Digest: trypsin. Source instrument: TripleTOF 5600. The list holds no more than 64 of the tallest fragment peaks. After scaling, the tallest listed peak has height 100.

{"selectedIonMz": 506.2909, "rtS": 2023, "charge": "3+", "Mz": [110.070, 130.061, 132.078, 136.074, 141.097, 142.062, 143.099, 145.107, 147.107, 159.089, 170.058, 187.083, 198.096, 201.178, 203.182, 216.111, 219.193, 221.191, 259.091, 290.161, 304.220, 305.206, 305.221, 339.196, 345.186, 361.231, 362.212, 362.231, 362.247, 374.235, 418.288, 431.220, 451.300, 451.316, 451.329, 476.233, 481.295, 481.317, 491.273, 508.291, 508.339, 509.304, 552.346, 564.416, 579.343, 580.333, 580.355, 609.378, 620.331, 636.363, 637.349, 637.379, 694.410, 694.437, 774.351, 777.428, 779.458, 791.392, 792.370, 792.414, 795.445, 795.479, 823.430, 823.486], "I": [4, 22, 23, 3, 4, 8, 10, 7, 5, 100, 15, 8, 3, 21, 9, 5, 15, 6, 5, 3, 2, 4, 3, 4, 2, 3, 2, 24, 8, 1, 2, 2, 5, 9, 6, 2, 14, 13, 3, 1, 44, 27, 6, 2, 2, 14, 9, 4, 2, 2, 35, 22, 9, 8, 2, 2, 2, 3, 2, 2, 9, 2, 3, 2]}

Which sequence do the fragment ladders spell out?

The precursor at m/z 506.2909 with charge 3+ has a neutral mass of 1515.851 Da.

Stepping through the y ions from the C-terminus, beginning from water plus a proton (19.018):
y1 451.316: +432.298 = K(+304.21)
y2 508.339: +57.023 = G
y3 694.410: +186.071 = W
The gap from the last y ion to the whole peptide (MH+) is 822.45, which corresponds to unidentified residues

The b series goes from the N-terminus, and its starting value is a proton (1.007):
b1 362.231: +361.224 = G with the terminal +304.21
b2 509.304: +147.073 = F
b3 580.333: +71.029 = A
b4 637.349: +57.016 = G
b5 823.430: +186.081 = W
From the last b ion to the whole peptide (MH+ - H2O): 675.42 = unidentified residues

The peptide that matches is [+304.2054]-GFAGWWGK[+304.2054], with a calculated mass of 1515.845 Da.

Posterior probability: 99%
Ions assigned:
immonium W: 159.089
y3-NH3++: 339.196
b1: 362.231
y1: 451.316
a2: 481.295
y2: 508.339
b2: 509.304
a3: 552.346
b3: 580.333
b4: 637.349
y3: 694.410
b5: 823.430